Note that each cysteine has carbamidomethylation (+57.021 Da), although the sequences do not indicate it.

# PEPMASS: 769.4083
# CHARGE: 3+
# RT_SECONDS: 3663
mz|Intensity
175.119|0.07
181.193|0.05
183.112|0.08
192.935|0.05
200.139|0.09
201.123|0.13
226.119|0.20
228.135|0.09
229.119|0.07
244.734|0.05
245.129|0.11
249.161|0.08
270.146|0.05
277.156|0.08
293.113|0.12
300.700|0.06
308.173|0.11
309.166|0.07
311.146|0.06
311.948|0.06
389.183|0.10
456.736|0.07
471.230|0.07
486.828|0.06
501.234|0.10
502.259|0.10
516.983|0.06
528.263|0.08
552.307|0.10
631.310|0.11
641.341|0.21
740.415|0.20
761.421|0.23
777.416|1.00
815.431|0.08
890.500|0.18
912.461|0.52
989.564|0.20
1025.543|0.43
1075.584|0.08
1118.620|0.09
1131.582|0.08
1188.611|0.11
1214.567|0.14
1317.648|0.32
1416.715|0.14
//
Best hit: VAHYGLVGDLYEVIP[Oxidation]QFIEK
Assignment confidence: 40%
Fragment assignments:
mz,ion
777.416,y6
890.500,y7
989.564,y8
1118.620,y9
308.173,b3
471.230,b4
528.263,b5
641.341,b6
740.415,b7
912.461,b9
456.736,b9^2
1025.543,b10
1188.611,b11
1317.648,b12
1416.715,b13
201.123,internal-DL-28
229.119,internal-DL
249.161,internal-LY-28
277.156,internal-LY
293.113,internal-YE
389.183,internal-P[Oxidation]QF
631.310,internal-P[Oxidation]QFIE

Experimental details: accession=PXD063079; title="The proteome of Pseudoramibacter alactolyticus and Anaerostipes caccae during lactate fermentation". Species in the dataset: Anaerostipes caccae and Pseudoramibacter alactolyticus. Conditions of this sample: material: cells; time: mid-exponential phase. Protein digestion was performed with trypsin. Recorded with HCD fragmentation (instrument: Q Exactive).